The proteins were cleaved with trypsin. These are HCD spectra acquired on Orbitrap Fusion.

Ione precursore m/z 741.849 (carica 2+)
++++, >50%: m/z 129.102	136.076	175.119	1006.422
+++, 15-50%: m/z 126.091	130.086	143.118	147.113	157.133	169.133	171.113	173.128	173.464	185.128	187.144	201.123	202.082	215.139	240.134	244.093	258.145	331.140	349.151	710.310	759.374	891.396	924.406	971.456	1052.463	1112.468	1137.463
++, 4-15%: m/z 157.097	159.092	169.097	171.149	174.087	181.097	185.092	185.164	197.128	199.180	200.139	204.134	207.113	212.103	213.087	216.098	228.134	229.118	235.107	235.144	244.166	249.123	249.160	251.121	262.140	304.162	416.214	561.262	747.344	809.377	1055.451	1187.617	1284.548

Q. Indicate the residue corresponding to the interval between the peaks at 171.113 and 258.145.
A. Taking the difference yields 87.032, in agreement with serine (S), residue mass 87.032.

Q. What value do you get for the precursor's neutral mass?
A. With 1.00728 as the proton mass, (m/z − 1.00728) × 2 = 1481.683 Da.

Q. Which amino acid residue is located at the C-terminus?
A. Arginine [R].

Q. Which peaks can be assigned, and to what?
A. 175.119 y1+ +R, 304.162 y2+ +E, 710.310 y5+ +YEN, 809.377 y6+ +V, 924.406 y7+ +D, 1055.451 y8+ +M, 1112.468 y9+ +G, 171.113 b2+ +IG, 258.145 b3+ +S, 240.134 b3-H2O+, 143.118 a2+, 136.076 imm. Y

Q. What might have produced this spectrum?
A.
1. IGSLGMDVYENER, 0.99

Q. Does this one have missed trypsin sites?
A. Missed sites: 0.